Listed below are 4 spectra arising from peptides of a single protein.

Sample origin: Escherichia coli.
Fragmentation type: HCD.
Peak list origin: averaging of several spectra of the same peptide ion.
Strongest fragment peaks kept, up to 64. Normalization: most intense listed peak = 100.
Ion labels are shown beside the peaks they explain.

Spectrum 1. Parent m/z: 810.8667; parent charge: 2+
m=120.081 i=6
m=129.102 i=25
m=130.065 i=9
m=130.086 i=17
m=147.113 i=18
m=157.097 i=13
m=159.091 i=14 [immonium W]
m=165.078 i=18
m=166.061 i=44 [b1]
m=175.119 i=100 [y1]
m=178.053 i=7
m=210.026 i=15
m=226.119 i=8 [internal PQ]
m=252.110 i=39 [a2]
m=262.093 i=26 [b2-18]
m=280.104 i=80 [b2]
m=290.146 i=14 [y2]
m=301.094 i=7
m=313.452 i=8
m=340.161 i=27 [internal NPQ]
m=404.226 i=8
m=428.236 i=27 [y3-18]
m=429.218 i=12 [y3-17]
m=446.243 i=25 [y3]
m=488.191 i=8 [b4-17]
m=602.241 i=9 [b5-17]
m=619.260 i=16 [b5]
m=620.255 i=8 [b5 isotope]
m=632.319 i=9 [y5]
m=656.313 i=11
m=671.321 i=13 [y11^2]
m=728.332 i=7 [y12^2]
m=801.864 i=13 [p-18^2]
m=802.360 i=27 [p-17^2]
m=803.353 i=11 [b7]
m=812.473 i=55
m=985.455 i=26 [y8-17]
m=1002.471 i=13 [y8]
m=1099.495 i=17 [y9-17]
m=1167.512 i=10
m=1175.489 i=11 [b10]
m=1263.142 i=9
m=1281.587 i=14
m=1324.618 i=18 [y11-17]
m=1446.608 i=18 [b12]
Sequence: [+27.9949]-HNPQNPSWADRDR - almost certain

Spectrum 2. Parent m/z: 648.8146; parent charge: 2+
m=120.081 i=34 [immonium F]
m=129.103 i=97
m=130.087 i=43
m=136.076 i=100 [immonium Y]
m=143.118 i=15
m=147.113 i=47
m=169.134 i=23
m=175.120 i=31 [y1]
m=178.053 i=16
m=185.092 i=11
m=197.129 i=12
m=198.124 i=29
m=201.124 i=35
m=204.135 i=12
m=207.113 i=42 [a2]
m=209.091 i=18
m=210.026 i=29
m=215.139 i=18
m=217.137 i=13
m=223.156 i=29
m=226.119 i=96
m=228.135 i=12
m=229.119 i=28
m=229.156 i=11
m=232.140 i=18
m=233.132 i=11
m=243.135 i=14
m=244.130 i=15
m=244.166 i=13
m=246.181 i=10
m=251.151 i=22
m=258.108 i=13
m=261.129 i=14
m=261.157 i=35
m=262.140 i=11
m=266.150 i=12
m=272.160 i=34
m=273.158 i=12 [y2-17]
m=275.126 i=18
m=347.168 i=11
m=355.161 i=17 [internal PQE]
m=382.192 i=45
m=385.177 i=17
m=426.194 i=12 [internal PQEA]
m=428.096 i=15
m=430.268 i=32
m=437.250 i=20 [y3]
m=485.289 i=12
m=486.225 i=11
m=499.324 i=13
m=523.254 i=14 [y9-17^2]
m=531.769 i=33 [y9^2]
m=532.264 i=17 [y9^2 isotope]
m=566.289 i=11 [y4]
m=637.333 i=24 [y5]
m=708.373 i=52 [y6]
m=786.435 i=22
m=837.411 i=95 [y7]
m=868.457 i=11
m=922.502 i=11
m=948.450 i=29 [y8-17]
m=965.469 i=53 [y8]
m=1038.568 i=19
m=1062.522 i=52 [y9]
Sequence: AYPQEAAEFT[+14.0157]R - almost certain

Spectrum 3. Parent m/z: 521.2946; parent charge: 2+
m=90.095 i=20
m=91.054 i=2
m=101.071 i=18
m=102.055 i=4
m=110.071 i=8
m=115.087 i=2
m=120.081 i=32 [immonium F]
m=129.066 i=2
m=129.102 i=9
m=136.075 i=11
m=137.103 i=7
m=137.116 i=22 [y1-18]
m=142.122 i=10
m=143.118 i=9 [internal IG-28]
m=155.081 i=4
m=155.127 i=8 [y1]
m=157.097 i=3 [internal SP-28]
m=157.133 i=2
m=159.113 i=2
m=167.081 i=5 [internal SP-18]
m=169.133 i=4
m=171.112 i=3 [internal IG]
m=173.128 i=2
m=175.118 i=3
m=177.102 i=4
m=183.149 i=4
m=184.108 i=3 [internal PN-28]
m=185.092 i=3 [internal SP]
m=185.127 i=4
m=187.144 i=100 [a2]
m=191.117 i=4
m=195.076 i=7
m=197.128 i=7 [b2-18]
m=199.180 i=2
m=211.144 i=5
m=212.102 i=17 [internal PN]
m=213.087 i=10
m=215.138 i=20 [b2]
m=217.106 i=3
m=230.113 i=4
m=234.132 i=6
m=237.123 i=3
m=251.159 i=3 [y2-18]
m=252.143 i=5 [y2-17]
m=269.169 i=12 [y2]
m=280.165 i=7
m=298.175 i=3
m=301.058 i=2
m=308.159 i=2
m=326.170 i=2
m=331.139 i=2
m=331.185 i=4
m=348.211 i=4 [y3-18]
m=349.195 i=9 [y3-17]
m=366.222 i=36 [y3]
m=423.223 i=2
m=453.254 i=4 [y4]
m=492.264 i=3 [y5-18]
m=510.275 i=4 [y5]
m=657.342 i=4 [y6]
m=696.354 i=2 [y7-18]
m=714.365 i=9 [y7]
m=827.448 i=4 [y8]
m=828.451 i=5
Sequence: TIIGFGSPNK[+8.0142] - almost certain

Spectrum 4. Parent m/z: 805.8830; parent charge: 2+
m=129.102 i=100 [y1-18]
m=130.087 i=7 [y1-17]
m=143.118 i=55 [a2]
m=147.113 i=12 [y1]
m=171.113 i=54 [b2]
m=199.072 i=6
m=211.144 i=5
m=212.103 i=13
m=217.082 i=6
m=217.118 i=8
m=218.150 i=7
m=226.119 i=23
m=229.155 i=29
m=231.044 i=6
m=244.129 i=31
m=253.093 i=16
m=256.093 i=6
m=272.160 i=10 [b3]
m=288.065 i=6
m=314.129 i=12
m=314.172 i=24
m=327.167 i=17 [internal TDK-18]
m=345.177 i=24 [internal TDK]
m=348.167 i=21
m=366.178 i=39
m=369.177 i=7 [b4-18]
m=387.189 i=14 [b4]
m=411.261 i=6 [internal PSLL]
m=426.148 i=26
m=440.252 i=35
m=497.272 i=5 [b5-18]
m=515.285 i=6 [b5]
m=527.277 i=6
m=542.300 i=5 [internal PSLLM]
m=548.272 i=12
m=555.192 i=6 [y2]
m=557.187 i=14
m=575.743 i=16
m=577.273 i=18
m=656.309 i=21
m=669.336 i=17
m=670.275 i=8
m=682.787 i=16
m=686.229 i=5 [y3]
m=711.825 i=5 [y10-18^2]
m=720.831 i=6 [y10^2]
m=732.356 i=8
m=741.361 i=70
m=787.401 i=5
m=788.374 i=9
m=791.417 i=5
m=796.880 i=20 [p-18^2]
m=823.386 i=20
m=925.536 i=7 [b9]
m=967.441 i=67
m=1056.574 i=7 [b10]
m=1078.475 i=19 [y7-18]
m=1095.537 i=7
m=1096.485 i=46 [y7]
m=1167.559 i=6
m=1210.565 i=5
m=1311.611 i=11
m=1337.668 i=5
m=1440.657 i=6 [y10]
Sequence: AVTDKPSLLMC[+305.0682]K - almost certain

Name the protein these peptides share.
Transketolase 1 (tktA, P27302).

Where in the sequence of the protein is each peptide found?
HNPQNPSWADRDR (47-59), AVTDKPSLLMCK (233-244), TIIGFGSPNK (245-254), AYPQEAAEFTR (317-327).

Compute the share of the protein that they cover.
Out of 663 residues, 46; that is 7%.